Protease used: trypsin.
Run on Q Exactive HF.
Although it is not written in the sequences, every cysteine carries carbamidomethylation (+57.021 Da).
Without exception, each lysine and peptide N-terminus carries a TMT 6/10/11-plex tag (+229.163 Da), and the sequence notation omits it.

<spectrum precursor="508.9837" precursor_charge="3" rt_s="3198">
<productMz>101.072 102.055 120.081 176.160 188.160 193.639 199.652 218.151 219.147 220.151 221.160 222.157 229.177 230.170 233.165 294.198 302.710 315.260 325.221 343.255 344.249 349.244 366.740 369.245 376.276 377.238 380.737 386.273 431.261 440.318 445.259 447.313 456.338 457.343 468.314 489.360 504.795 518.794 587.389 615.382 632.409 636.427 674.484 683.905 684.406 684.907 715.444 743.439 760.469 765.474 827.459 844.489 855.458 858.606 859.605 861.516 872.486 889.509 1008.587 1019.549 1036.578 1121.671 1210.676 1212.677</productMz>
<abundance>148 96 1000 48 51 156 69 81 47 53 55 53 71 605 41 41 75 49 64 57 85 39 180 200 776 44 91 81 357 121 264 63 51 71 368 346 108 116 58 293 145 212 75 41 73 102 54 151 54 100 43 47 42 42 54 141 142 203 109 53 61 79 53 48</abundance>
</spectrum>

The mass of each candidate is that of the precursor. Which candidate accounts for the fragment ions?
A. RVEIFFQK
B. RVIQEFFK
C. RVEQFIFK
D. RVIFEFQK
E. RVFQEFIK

E, i.e. RVFQEFIK. Counting the matched b and y ions gives 3 for A, 3 for B, 6 for C, 3 for D and 13 for E.

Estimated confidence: very high
Annotated peaks:
* 101.072 = imm(Q)
* 102.055 = imm(E)
* 120.081 = imm(F)
* 193.639 = b1(2+)
* 230.170 = intact tag
* 376.276 = y1
* 380.737 = b4(2+)
* 386.273 = b1
* 445.259 = b5(2+)
* 457.343 = a2
* 468.314 = b2-17
* 489.360 = y2
* 518.794 = b6(2+)
* 615.382 = b3-17
* 632.409 = b3
* 636.427 = y3
* 743.439 = b4-17
* 760.469 = b4
* 765.474 = y4
* 861.516 = a5
* 872.486 = b5-17
* 889.509 = b5
* 1008.587 = a6
* 1019.549 = b6-17
* 1036.578 = b6